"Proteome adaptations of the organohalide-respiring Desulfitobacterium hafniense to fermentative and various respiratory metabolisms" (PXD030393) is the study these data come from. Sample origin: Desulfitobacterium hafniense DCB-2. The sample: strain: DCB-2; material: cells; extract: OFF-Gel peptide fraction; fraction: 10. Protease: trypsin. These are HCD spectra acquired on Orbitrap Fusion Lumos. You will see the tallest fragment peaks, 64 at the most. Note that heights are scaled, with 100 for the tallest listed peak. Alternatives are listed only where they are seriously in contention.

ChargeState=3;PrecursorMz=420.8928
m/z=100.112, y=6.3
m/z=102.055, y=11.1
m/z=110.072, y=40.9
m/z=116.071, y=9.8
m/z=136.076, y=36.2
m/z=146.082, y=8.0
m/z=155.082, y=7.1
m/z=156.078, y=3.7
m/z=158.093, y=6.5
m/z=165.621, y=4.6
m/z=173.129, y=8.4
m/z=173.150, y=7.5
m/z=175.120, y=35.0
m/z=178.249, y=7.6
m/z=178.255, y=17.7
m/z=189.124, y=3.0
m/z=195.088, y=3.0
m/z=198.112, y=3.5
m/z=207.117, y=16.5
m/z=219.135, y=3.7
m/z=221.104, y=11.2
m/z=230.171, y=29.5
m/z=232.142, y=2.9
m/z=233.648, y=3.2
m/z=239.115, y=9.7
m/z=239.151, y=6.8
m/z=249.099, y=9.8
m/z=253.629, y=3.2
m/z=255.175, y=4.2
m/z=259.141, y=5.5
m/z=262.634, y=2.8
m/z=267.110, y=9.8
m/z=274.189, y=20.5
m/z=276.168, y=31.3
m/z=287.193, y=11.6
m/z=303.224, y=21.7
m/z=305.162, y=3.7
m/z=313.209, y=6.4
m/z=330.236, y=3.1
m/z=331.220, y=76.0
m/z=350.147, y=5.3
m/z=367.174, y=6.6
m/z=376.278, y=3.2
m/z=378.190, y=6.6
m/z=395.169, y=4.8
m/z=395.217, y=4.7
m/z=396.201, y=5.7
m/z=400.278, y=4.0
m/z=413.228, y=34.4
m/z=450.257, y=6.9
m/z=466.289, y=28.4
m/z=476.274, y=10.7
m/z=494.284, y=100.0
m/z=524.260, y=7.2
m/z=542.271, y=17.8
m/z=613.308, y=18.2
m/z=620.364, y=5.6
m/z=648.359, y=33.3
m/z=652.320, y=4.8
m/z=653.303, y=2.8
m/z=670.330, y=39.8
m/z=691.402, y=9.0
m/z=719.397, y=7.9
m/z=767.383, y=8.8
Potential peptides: {"[TMT6plex]-TYPGAEHTR": 0.99}
Elemental formula: C52[13C]4H86N15[15N]O17
Calculated mass: 1259.6461 Da
Bond coverage: 8 of 8
Source protein: Metal dependent phosphohydrolase (Dhaf_4439, B8FVP2)
Protein's organism: Desulfitobacterium hafniense
Precursor neutral mass: 1259.657 Da
Ions assigned:
* 102.055 = Imm-E
* 110.072 = Imm-H
* 136.076 = Imm-Y
* 155.082 = internal PG
* 158.093 = y1-17
* 175.120 = y1
* 198.112 = y3-18(2+)
* 207.117 = y3(2+)
* 221.104 = internal HT-18
* 230.171 = intact tag
* 239.115 = internal HT
* 249.099 = internal EH-18
* 259.141 = y2-17
* 262.634 = y4-18(2+)
* 267.110 = internal EH
* 276.168 = y2
* 303.224 = a1
* 331.220 = b1
* 395.169 = internal GAEH
* 395.217 = y3-18
* 396.201 = y3-17
* 413.228 = y3
* 466.289 = a2
* 476.274 = b2-18
* 494.284 = b2
* 524.260 = y4-18
* 542.271 = y4
* 613.308 = y5
* 620.364 = a4
* 648.359 = b4
* 652.320 = y6-18
* 653.303 = y6-17
* 670.330 = y6
* 691.402 = a5
* 719.397 = b5
* 767.383 = y7